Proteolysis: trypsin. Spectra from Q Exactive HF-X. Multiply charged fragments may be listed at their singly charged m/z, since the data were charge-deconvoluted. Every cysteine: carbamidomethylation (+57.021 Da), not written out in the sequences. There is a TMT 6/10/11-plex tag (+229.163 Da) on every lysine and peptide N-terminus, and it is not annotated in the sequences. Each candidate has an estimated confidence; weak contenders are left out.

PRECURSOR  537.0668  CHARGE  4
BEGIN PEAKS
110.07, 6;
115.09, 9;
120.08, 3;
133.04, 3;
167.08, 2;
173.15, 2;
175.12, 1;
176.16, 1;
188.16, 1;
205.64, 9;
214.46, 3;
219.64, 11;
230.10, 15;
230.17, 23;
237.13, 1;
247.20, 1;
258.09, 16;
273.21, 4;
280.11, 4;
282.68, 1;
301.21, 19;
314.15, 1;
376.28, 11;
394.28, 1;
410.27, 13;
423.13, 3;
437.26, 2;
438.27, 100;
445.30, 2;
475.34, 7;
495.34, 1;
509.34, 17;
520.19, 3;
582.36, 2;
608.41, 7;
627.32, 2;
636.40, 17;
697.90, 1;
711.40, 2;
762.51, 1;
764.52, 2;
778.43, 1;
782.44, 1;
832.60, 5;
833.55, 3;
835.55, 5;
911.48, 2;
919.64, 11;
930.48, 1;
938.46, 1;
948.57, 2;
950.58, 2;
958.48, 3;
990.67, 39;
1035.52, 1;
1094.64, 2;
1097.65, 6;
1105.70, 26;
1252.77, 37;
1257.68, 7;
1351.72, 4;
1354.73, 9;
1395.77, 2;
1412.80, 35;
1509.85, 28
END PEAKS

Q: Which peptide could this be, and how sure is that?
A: AHVVPCFDASKVK - 99%

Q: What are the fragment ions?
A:
438.27: b2+
990.67: y5+
1252.77: y7+
1412.80: y8+
1509.85: y9+
1105.70: y6+
230.17: cleaved tag
301.21: b1+
636.40: b4+
509.34: a3+
258.09: internal PC
230.10: internal PC-CO
410.27: a2+
919.64: y4+
219.64: b2++
376.28: y1+
608.41: a4+
475.34: y2+
110.07: immonium H
832.60: y3+
273.21: a1+
120.08: immonium F
423.13: internal CFD
133.04: immonium C(cam)
520.19: internal PCFD
445.30: internal SK
1395.77: y8-NH3+
697.90: y8-H2O++
237.13: internal HV